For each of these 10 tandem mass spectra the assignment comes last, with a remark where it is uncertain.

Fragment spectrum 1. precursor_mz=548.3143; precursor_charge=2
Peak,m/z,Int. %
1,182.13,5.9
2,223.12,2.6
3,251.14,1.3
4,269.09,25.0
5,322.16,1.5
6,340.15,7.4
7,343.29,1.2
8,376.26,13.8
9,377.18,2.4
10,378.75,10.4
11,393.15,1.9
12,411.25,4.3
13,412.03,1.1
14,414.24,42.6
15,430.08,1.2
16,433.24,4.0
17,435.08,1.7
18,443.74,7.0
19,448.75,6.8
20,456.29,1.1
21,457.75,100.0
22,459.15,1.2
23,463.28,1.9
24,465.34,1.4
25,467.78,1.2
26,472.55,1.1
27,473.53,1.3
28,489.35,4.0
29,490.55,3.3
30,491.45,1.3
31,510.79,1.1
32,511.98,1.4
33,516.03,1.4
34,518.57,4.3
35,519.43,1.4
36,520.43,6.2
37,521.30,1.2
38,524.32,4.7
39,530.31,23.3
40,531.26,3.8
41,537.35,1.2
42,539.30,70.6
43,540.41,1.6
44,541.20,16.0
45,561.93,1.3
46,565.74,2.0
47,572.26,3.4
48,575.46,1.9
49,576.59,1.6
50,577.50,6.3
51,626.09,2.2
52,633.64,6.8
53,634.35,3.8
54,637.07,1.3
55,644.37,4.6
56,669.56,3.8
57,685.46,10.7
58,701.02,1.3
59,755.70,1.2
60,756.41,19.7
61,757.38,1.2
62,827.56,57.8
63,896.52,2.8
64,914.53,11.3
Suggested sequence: (tmt)-TQILAASY [0.99]
Chemical formula: C47[13C]4H83N10[15N]O15 | Error: -3.1 ppm | Measured neutral mass: 1094.614 Da
Fragment assignments:
- 182.13: y1
- 269.09: y2
- 340.15: y3
- 411.25: y4
- 524.32: y5
- 572.26: b3
- 685.46: b4
- 756.41: b5
- 827.56: b6
- 914.53: b7
- 896.52: b7-H2O
- 539.30: p-H2O^2
- 757.38: b5 isotope

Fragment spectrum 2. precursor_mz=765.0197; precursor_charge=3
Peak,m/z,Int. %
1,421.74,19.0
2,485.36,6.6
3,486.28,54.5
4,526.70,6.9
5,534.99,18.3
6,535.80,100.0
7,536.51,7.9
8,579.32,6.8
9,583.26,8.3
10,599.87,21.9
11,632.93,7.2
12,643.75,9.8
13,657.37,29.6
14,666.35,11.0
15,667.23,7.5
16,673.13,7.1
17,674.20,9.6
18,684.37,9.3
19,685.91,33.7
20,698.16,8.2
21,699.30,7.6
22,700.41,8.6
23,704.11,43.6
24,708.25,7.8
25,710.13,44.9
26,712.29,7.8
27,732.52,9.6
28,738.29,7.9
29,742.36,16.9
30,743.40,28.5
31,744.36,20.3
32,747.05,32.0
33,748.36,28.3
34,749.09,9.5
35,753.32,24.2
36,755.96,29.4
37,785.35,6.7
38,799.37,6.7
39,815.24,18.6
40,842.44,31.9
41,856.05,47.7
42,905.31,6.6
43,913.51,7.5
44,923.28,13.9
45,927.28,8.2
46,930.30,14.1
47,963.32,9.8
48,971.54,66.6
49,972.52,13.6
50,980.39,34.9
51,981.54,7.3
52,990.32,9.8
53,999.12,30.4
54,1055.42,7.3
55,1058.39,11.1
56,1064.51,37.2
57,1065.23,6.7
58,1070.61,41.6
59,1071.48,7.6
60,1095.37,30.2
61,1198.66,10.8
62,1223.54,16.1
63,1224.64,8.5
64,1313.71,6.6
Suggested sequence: (tmt)-ALAEEVEVQDGPNEDGNMF [0.99]
Chemical formula: C94[13C]4H150N23[15N]O37S | Error: -2.0 ppm | Organism: Rattus norvegicus | Measured neutral mass: 2292.037 Da
Fragment assignments:
- 583.26: y5
- 712.29: y6
- 923.28: y8
- 980.39: y9
- 1095.37: y10
- 1223.54: y11
- 485.36: b3
- 743.40: b5
- 842.44: b6
- 421.74: b6^2
- 971.54: b7
- 486.28: b7^2
- 1070.61: b8
- 535.80: b8^2
- 1198.66: b9
- 599.87: b9^2
- 1313.71: b10
- 657.37: b10^2
- 685.91: b11^2
- 856.05: b14^2
- 913.51: b15^2
- 999.12: b17^2
- 1064.51: b18^2
- 905.31: y8-H2O
- 963.32: y9-NH3
- 1055.42: b18-H2O^2
- 972.52: b7 isotope
- 981.54: y9 isotope
- 1071.48: b8 isotope
- 1224.64: y11 isotope

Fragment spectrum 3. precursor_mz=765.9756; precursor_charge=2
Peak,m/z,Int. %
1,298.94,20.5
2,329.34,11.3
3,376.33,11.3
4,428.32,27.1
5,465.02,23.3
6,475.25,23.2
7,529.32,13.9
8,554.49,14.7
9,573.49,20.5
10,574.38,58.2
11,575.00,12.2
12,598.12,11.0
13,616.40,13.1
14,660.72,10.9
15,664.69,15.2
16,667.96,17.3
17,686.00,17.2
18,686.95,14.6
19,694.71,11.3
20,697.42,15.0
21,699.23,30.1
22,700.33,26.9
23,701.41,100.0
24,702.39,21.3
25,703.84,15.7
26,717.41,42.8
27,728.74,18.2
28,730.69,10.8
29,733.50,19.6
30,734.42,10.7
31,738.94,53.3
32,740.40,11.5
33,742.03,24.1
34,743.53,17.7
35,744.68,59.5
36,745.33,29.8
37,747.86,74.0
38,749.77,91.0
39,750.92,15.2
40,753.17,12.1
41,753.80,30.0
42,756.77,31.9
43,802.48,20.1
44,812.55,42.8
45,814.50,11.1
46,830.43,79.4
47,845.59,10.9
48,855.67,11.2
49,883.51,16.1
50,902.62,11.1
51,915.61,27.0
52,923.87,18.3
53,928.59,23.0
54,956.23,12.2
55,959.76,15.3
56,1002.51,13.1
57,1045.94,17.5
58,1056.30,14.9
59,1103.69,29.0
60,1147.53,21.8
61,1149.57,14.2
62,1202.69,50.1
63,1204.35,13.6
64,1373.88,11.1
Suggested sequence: (tmt)-VVTSTIPEVK(tmt) [0.99]
Chemical formula: C64[13C]8H125N13[15N]2O20 | Error: -4.4 ppm | Organism: Rattus norvegicus | Measured neutral mass: 1529.937 Da
Fragment assignments:
- 376.33: y1
- 475.25: y2
- 701.41: y4
- 814.50: y5
- 915.61: y6
- 1002.51: y7
- 1103.69: y8
- 1202.69: y9
- 329.34: b1
- 428.32: b2
- 529.32: b3
- 616.40: b4
- 717.41: b5
- 830.43: b6
- 812.55: b6-H2O
- 802.48: a6
- 756.77: p-H2O^2
- 702.39: y4 isotope

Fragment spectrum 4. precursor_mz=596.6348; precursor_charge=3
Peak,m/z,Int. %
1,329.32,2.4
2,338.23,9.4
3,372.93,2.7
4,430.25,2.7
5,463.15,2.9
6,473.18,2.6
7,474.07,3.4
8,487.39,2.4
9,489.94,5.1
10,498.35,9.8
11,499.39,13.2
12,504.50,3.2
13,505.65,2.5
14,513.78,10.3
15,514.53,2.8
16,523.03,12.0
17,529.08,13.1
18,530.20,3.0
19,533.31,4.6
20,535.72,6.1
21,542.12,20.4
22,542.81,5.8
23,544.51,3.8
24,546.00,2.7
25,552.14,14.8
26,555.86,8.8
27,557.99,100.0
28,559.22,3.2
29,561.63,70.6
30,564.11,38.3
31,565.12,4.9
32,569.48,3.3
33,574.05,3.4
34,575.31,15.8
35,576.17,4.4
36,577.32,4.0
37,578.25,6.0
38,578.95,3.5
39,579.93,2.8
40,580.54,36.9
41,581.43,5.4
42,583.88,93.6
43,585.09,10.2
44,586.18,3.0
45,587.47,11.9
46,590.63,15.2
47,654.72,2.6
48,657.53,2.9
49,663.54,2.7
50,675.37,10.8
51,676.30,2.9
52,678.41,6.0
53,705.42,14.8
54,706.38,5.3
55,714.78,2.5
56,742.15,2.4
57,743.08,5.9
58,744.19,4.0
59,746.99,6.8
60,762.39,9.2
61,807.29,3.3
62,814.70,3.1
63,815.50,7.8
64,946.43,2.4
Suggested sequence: (tmt)-AIYQGPSS(ph)PDK(tmt)S [0.95]
Chemical formula: C70[13C]8H125N16[15N]2O27P | Error: -4.6 ppm | Organism: Rattus norvegicus | Measured neutral mass: 1786.883 Da
Fragment assignments:
- 463.15: y2
- 578.25: y3
- 675.37: y4
- 338.23: y4^2
- 513.78: y7^2
- 542.12: y8^2
- 705.42: b4
- 762.39: b5
- 946.43: b7
- 564.11: p-H3PO4^3
- 590.63: p-H2O^3
- 676.30: y4 isotope
- 706.38: b4 isotope

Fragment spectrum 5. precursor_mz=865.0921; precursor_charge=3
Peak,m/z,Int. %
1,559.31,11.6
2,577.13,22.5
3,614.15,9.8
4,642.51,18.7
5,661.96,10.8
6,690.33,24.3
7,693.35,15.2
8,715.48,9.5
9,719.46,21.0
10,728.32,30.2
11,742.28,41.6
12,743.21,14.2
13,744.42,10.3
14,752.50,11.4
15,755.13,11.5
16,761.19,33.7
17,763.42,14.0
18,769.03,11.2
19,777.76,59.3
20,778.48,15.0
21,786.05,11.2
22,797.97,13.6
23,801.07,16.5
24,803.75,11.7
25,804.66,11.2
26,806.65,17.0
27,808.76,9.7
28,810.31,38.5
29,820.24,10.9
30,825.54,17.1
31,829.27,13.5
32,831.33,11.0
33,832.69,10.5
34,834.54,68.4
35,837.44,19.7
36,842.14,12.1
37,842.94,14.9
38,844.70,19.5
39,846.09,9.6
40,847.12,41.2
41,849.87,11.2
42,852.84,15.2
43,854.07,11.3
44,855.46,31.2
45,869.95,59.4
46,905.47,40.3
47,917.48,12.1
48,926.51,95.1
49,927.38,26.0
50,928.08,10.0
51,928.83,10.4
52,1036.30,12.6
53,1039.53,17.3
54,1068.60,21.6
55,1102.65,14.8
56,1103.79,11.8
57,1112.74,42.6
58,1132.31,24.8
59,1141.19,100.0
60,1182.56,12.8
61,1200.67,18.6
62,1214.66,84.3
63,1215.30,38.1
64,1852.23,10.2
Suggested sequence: (tmt)-QVGDLYYNTGDVLALDQEGFF [0.90]
Chemical formula: C116[13C]4H174N25[15N]O38 | Error: -1.6 ppm | Organism: Rattus norvegicus | Measured neutral mass: 2592.254 Da
Fragment assignments:
- 742.28: y6
- 855.46: y7
- 1039.53: y9
- 905.47: b6
- 1068.60: b7
- 1182.56: b8
- 642.51: b9^2
- 728.32: b11^2
- 777.76: b12^2
- 834.54: b13^2
- 869.95: b14^2
- 1112.74: b18^2
- 1141.19: b19^2
- 1214.66: b20^2
- 837.44: y7-H2O
- 661.96: b10-H2O^2
- 719.46: b11-H2O^2
- 769.03: b12-H2O^2
- 825.54: b13-H2O^2
- 1132.31: b19-H2O^2
- 917.48: b15-H2O^2 or y16-H2O^2
- 926.51: y8 or b15^2
- 743.21: y6 isotope

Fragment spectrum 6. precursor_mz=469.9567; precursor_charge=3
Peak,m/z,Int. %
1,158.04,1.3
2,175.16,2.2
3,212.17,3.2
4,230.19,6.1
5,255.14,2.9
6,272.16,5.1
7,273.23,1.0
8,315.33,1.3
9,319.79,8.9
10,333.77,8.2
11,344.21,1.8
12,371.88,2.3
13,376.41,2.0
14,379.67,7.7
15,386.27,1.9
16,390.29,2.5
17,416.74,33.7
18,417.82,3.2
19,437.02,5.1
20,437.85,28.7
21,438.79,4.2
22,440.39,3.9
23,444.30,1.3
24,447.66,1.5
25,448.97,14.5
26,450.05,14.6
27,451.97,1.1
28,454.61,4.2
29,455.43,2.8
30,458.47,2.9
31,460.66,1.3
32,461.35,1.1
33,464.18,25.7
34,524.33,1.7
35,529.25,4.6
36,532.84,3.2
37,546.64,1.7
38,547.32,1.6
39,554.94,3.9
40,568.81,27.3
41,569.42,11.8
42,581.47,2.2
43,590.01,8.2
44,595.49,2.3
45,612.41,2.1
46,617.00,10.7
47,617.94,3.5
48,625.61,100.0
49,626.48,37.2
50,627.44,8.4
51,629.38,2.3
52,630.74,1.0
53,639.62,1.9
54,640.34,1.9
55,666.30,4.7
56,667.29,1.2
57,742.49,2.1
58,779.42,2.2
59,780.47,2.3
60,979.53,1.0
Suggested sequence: (tmt)-NQGHIK(tmt)PR [0.99]
Chemical formula: C56[13C]8H108N18[15N]2O15 | Error: -2.1 ppm | Organism: Rattus norvegicus | Measured neutral mass: 1406.848 Da
Fragment assignments:
- 175.16: y1
- 272.16: y2
- 629.38: y3
- 742.49: y4
- 371.88: y4^2
- 440.39: y5^2
- 532.84: y7^2
- 529.25: b3
- 666.30: b4
- 333.77: b4^2
- 779.42: b5
- 390.29: b5^2
- 568.81: b6^2
- 255.14: y2-NH3
- 612.41: y3-NH3
- 464.18: p-H2O^3
- 667.29: b4 isotope

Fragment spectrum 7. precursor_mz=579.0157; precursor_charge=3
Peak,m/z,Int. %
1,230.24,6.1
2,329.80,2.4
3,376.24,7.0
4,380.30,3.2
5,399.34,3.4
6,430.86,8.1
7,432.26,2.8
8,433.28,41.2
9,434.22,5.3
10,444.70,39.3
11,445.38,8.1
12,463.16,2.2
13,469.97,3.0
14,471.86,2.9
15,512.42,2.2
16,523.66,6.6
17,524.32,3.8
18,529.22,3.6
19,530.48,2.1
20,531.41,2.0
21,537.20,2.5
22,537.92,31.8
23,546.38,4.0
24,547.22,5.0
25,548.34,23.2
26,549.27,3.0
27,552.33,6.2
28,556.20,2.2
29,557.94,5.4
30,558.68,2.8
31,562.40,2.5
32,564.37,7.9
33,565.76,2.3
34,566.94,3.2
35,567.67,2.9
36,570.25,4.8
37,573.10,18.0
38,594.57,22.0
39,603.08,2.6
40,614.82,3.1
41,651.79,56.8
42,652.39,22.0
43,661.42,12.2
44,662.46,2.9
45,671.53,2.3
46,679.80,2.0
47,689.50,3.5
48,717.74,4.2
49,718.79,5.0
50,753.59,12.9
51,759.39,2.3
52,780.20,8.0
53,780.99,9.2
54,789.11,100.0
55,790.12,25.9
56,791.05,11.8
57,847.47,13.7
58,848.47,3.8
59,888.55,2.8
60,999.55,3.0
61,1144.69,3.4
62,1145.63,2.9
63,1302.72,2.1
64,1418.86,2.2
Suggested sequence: (tmt)-AK(tmt)TEWLDGK(tmt) [0.99]
Chemical formula: C71[13C]12H134N15[15N]3O21 | Error: -1.8 ppm | Measured neutral mass: 1734.025 Da
Fragment assignments:
- 376.24: y1
- 433.28: y2
- 548.34: y3
- 661.42: y4
- 847.47: y5
- 329.80: b2^2
- 759.39: b3
- 380.30: b3^2
- 888.55: b4
- 444.70: b4^2
- 537.92: b5^2
- 594.57: b6^2
- 1302.72: b7
- 651.79: b7^2
- 573.10: p-H2O^3
- 434.22: y2 isotope
- 549.27: y3 isotope
- 662.46: y4 isotope
- 848.47: y5 isotope

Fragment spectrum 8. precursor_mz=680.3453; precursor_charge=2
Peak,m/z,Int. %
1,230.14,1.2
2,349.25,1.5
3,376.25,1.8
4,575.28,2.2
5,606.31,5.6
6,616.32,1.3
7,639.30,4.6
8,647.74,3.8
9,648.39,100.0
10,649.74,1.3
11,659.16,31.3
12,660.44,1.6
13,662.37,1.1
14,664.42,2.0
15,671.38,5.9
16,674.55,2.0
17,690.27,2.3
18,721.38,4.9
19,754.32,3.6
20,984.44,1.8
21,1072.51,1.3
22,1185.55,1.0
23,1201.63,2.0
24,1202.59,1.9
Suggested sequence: (tmt)-FM(ox)DDTEK(tmt) [0.60]; else anything else [0.40]
Measured neutral mass: 1358.676 Da
Fragment assignments:
- 376.25: y1
- 606.31: y3
- 721.38: y4
- 639.30: b3
- 754.32: b4
- 984.44: b6
- 349.25: a1
- 671.38: p-H2O^2

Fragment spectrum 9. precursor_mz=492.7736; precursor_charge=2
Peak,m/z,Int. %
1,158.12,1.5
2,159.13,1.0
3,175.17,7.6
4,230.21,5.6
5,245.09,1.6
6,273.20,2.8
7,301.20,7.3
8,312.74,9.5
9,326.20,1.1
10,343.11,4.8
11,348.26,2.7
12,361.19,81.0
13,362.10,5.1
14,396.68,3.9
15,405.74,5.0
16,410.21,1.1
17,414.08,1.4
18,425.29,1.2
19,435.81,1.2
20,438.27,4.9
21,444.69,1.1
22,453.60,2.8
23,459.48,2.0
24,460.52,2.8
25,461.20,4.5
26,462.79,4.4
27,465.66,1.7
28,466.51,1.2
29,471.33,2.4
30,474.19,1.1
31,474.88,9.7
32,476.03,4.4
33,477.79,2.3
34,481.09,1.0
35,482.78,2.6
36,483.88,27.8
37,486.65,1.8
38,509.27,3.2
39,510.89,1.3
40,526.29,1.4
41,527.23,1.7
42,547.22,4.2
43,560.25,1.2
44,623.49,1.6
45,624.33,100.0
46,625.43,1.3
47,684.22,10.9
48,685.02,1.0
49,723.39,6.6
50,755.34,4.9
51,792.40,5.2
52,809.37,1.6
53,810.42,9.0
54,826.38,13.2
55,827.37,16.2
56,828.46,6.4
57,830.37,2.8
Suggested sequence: (tmt)-AHADVSR [0.99]
Chemical formula: C38[13C]4H70N13[15N]O13 | Error: -2.5 ppm | Organism: Rattus norvegicus | Measured neutral mass: 983.533 Da
Fragment assignments:
- 175.17: y1
- 361.19: y3
- 547.22: y5
- 684.22: y6
- 301.20: b1
- 438.27: b2
- 509.27: b3
- 624.33: b4
- 312.74: b4^2
- 723.39: b5
- 810.42: b6
- 792.40: b6-H2O
- 273.20: a1
- 483.88: p-H2O^2
- 362.10: y3 isotope
- 625.43: b4 isotope
- 685.02: y6 isotope

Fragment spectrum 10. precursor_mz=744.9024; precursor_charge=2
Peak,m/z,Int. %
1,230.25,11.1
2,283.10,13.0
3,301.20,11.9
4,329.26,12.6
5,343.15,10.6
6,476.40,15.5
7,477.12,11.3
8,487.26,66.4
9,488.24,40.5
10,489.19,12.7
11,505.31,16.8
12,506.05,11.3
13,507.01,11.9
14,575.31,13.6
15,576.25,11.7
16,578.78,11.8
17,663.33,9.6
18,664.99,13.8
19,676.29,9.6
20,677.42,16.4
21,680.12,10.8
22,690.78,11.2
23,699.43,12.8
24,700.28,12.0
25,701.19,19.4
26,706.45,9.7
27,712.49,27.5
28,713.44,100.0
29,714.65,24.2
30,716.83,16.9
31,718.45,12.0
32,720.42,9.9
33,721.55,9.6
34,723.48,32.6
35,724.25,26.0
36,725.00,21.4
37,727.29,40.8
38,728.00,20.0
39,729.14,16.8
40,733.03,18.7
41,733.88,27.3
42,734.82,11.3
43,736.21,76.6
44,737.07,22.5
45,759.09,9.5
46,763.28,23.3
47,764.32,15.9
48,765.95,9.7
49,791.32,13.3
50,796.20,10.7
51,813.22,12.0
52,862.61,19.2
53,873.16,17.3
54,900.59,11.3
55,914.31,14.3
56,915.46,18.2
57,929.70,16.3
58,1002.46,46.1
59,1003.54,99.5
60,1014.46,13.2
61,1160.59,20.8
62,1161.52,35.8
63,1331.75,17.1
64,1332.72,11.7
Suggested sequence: (tmt)-VFVTNPDGSPAR [0.99]
Chemical formula: C63[13C]4H106N17[15N]O20 | Error: -2.2 ppm | Organism: Rattus norvegicus | Measured neutral mass: 1487.790 Da
Fragment assignments:
- 343.15: y3
- 487.26: y5
- 699.43: y7
- 813.22: y8
- 914.31: y9
- 1160.59: y11
- 329.26: b1
- 476.40: b2
- 575.31: b3
- 676.29: b4
- 1002.46: b7
- 301.20: a1
- 736.21: p-H2O^2

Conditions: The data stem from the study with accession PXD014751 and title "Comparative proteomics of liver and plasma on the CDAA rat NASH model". Sample organism: Rattus norvegicus. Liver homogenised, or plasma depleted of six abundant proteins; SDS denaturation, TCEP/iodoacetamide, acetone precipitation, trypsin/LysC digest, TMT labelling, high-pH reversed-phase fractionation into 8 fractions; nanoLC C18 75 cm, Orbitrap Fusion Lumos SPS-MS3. Experimental condition: strain: Han Wistar (RjHan:WI); time: 12 weeks on diet; diet: CDAA and CSAA animals mixed in one TMT plex. The enzyme used for digestion was trypsin. Data were collected with CID fragmentation on Orbitrap Fusion Lumos. Fragment masses are of low resolution, good to about 0.5 m/z.